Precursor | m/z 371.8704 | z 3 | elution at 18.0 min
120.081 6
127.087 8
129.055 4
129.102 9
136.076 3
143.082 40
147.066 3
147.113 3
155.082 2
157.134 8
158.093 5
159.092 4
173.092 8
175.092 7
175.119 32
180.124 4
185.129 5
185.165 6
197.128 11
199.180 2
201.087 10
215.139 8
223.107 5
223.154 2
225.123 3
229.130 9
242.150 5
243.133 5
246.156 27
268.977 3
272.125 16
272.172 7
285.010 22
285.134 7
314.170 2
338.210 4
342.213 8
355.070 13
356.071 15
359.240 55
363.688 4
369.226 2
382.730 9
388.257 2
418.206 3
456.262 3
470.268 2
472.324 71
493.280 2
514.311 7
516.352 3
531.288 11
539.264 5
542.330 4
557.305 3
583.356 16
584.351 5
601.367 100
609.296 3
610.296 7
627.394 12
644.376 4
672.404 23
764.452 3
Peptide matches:
1. AMFHINKPR (90%)
Calculated monoisotopic mass: 1112.5913 Da
Backbone bonds with an ion: 6 of 8
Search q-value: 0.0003
From protein: Fetuin-B (Fetub, Q9QXC1)
Taxon: Mus musculus
Residues the ladder does not order: A1-M2, N6-K7
Fragment assignments: F immonium = 120.081 | y1-NH3 = 158.093 | a2 = 175.092 | y1 = 175.119 | y2 = 272.172 | y6^2 = 382.730 | y7^2 = 456.262 | y4 = 514.311 | prec^2 = 557.305 | y5 = 627.394 | y6 = 764.452

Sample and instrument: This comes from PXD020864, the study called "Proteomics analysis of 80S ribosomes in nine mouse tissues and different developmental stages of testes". Species: Mus musculus. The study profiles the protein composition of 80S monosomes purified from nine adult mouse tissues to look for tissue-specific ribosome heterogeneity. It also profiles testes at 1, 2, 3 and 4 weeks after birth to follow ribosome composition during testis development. The sample: material: kidney; time: adult; extract: 80S ribosome (monosome) proteins. Digest: trypsin. Instrument = Orbitrap Fusion Lumos; fragmentation = HCD.